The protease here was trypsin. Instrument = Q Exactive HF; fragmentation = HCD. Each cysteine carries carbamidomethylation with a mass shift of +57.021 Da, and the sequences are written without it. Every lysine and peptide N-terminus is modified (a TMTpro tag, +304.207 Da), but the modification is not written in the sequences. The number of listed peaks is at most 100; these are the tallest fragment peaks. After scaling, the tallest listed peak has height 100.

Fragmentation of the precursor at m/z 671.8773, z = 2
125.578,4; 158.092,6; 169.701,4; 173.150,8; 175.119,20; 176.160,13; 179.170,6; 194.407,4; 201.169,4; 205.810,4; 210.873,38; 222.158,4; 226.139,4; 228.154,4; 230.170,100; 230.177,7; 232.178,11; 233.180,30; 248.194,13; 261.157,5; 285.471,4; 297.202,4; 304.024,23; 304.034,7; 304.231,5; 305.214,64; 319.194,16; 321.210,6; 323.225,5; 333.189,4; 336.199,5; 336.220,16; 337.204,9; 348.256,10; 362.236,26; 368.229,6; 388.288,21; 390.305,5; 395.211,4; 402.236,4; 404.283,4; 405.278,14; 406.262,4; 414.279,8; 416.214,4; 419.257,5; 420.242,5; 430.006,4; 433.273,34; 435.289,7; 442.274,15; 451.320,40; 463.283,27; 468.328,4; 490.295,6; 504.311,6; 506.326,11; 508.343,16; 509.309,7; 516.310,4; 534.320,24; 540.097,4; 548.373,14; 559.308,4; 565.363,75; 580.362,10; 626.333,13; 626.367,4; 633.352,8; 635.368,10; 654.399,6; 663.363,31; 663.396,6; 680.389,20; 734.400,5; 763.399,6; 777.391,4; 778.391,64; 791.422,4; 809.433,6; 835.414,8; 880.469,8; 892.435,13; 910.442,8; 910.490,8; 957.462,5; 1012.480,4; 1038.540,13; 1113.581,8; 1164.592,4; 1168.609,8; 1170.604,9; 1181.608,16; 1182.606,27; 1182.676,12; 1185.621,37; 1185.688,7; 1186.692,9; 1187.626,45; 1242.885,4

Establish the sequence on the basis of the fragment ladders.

Neutral mass 1341.740 Da (precursor m/z 671.8773, 2+).

y ladder from the C-terminus, baseline water + proton = 19.018:
y1 451.320: +432.302 = K(+304.21)
y2 508.343: +57.023 = G
y3 565.363: +57.020 = G
y4 680.389: +115.026 = D
y5 809.433: +129.044 = E
y6 880.469: +71.036 = A
The last y ion falls 462.28 short of MH+, which corresponds to possibly A + S, or G + T, after taking off the terminal +304.21

In the b series, reading runs from the N-terminus and begins at a proton (1.007):
b1 362.236: +361.229 = G with the terminal +304.21
b2 463.283: +101.047 = T
b3 534.320: +71.037 = A
b4 663.363: +129.043 = E
b5 778.391: +115.028 = D
b6 835.414: +57.023 = G
b7 892.435: +57.021 = G
Subtract the last b ion from the whole peptide (MH+, less water): 432.30 = K(+304.21)

Sequence matched: GTAEDGGK (theoretical mass 1341.739 Da).

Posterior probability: 99%
Fragment ions:
- tag ion, 305.214
- b(1), 362.236
- a(2), 435.289
- y(1), 451.320
- b(2), 463.283
- a(3), 506.326
- y(2), 508.343
- b(3)-H2O, 516.310
- b(3), 534.320
- y(3), 565.363
- a(4), 635.368
- b(4), 663.363
- y(4), 680.389
- b(5), 778.391
- y(5)-H2O, 791.422
- y(5), 809.433
- b(6), 835.414
- y(6), 880.469
- b(7), 892.435